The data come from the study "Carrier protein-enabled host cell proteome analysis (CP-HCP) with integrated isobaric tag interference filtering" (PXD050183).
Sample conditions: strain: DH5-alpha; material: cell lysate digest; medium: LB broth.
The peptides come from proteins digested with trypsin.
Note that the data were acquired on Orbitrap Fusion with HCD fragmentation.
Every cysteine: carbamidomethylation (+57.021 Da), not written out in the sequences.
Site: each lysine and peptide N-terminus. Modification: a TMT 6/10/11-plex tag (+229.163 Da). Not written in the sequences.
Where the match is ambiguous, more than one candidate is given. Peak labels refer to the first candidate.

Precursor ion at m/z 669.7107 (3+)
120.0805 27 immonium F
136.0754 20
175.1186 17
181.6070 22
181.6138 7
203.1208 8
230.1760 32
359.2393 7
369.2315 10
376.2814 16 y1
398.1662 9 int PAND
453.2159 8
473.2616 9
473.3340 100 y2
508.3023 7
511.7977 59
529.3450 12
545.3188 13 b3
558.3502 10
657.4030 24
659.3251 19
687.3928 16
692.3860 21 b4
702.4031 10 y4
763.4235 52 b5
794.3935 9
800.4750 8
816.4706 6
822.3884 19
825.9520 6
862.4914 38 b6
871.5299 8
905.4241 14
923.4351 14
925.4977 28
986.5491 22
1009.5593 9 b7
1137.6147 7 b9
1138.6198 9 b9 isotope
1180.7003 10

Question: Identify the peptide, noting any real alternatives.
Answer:
1. SVEFAVFAGPANDPK, 99%

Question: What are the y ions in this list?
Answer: y1, y2 and y4.

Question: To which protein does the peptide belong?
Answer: Aspartate--tRNA ligase (aspS, Q8XCI7), residues 301 to 315.

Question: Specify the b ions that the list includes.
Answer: b3, b4, b5, b6, b7 and b9.

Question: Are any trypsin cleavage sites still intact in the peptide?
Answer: No.